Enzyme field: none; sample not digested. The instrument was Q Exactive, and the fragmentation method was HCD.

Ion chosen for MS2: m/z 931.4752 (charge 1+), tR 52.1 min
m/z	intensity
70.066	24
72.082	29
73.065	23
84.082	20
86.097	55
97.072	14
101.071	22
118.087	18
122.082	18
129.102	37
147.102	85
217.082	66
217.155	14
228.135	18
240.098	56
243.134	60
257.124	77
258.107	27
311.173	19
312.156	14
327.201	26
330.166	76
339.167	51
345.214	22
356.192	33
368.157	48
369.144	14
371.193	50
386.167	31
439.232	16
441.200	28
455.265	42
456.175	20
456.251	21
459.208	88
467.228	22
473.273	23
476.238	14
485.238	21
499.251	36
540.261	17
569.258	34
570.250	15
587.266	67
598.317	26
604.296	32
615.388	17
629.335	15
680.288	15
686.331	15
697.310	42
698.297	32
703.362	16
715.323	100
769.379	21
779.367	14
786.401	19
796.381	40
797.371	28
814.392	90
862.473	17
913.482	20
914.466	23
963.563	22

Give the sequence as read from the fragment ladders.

Precursor m/z 931.4752 at 1+ works out to 930.468 Da neutral mass.

For the y series, read from the C-terminus and start from water plus a proton (19.018):
y1 118.087: +99.069 = V
y2 217.155: +99.068 = V
y3 345.214: +128.059 = Q
y4 473.273: +128.059 = Q
Last y ion to MH+: 458.20 = a stretch of undetermined residues

b-ion ladder, read starting at the N-terminus, from a single proton (1.007):
b2 217.082: +216.075 = a mass that would fit C + L/I, or D + T, or E + S
b3 330.166: +113.084 = L/I
b4 459.208: +129.042 = E
b5 587.266: +128.058 = Q
b6 715.323: +128.057 = Q
b7 814.392: +99.069 = V
From the last b ion to the whole peptide (MH+, less water): 99.07 = V

What the steps support is [216.075 Da]LEQQVV; they leave the rest open. L = Leu or Ile.

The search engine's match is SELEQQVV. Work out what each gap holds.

Gap 216.075 -> SE (216.075)
Calculated mass 930.466 Da; observed 930.468 Da.

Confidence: 0.99
Marked peaks: [(118.087, "y1 +V"), (217.155, "y2 +V"), (345.214, "y3 +Q"), (473.273, "y4 +Q"), (217.082, "b2 +SE"), (330.166, "b3 +L"), (459.208, "b4 +E"), (587.266, "b5 +Q"), (715.323, "b6 +Q"), (814.392, "b7 +V"), (327.201, "y3-H2O"), (455.265, "y4-H2O"), (456.251, "y4-NH3"), (441.200, "b4-H2O"), (569.258, "b5-H2O"), (697.310, "b6-H2O"), (698.297, "b6-NH3"), (796.381, "b7-H2O"), (797.371, "b7-NH3"), (786.401, "a7"), (228.135, "QV internal"), (240.098, "EQ-H2O internal"), (243.134, "EL internal"), (257.124, "QQ internal"), (258.107, "EQ internal"), (356.192, "QQV internal"), (368.157, "EQQ-H2O internal"), (371.193, "LEQ internal"), (386.167, "EQQ internal"), (485.238, "EQQV internal"), (499.251, "LEQQ internal"), (72.082, "V immonium"), (86.097, "L/I immonium"), (101.071, "Q immonium")]